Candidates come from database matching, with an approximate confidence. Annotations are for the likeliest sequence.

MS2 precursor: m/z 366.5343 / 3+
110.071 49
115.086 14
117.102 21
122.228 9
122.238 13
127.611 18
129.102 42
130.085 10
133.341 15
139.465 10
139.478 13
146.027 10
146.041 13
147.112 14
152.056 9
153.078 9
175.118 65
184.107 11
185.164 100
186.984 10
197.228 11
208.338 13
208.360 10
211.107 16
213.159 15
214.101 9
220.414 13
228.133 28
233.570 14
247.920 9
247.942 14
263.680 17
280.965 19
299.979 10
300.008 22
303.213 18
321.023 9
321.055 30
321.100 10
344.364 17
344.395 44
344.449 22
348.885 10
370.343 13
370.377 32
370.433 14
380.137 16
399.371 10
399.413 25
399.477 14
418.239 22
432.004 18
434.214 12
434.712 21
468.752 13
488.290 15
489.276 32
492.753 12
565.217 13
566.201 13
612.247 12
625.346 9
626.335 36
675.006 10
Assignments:
  175.118 y1 +R
  303.213 y2 +K
  418.239 y3 +N[Deamidated]
  489.276 y4 +A
  626.335 y5 +H
  492.753 y8 2+ +VQM
  213.159 b2 +IV
  185.164 a2
  110.071 H immonium
Likeliest peptide: IVQMHAN[Deamidated]KR
Match confidence: confident, 98%
Mods: deamidation on N7; Chemical formula: C46H80N16O13S; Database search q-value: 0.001

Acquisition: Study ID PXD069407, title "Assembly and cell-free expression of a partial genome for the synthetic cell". Experimental condition: material: cell-free expression reaction (PURE system); time: 16 h at 37 °C; extract: tryptic digest. Cleaved with trypsin. Spectra from Q Exactive.